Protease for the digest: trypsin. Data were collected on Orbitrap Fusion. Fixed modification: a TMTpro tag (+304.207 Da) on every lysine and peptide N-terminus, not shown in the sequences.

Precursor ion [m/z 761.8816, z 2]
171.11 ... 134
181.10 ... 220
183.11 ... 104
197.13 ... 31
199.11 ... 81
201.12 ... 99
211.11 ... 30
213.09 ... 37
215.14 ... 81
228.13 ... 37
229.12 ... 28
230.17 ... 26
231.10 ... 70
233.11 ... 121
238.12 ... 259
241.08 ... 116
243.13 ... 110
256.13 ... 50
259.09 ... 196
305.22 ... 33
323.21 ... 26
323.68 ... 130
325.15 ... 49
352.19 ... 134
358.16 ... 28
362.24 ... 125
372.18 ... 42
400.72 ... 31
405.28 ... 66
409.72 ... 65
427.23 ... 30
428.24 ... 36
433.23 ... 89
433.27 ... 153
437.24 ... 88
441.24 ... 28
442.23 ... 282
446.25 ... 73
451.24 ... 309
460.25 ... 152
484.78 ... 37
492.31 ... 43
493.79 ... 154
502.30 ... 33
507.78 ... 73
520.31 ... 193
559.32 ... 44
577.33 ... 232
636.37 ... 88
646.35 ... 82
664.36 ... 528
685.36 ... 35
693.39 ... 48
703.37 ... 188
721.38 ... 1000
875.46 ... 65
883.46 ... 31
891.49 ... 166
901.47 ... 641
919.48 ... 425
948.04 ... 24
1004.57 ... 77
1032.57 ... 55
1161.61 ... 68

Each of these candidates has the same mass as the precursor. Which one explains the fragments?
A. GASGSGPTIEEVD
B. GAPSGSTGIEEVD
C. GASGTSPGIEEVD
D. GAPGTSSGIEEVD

It is A, GASGSGPTIEEVD.

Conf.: secure, 99%
Fragment assignments: 721.38 b6 | 901.47 b8-H2O | 664.36 b5 | 919.48 b8 | 238.12 GPT-H2O internal | 577.33 b4 | 181.10 PT-H2O internal | 259.09 EE internal | 520.31 b3 | 703.37 b6-H2O | 891.49 a8 | 433.27 b2 | 171.11 PT-CO internal | 362.24 b1 | 233.11 y2 | 241.08 EE-H2O internal | 243.13 IE internal | 201.12 EV-CO internal | 636.37 a5 | 646.35 b5-H2O | 199.11 PT internal | 215.14 TI internal | 1004.57 a9 | 231.10 EE-CO internal | 1161.61 b10 | 405.28 a2 | 1032.57 b9 | 256.13 GPT internal | 693.39 a6 | 559.32 b4-H2O | 492.31 a3 | 372.18 IEE internal | 305.22 cleaved tag | 502.30 b3-H2O | 197.13 TI-H2O internal | 211.11 EV-H2O internal | 441.24 PTIE internal | 358.16 EEV internal | 229.12 EV internal